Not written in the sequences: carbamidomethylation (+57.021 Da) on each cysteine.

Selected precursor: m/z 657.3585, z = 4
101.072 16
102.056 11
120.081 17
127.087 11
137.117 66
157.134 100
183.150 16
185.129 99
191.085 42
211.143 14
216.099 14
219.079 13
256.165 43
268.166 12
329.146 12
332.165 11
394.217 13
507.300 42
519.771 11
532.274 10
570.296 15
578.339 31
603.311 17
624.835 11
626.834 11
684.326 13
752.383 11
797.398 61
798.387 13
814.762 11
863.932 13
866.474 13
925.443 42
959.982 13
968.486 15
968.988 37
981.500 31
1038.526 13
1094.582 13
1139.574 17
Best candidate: IAAGEK[+8.0142]IPLSQEEITLQGHAFEAR[+10.0083], probability 99%
Backbone bonds with an ion: 12 of 23; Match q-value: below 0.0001; Protein: Methylcrotonoyl-CoA carboxylase subunit alpha, mitochondrial (MCCC1, Q96RQ3)
Annotation: imm Q = 101.072, imm E = 102.056, imm F = 120.081, a2 = 157.134, int IP-CO = 183.150, b2 = 185.129, int IP = 211.143, int SQ = 216.099, b3 = 256.165, int AAGE = 329.146, int AGEK[+8.0142] = 394.217, y9(2+) = 519.771, y4 = 532.274, y10(2+) = 570.296, b6 = 578.339, y5 = 603.311, y11(2+) = 626.834, y7 = 797.398, b23(3+) = 814.762, y8 = 925.443, y17-NH3(2+) = 959.982, y17(2+) = 968.486, y9 = 1038.526, y10 = 1139.574

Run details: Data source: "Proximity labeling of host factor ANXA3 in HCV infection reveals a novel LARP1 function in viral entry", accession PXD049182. Sample details: organism: Homo sapiens; hepatitis C virus; strain: Huh7.5; material: cell lysate streptavidin pull-down; extract: biotinylated proteins, streptavidin enrichment, in-gel trypsin digest. The protease here was trypsin. Precursors were fragmented using HCD; instrument: Q Exactive.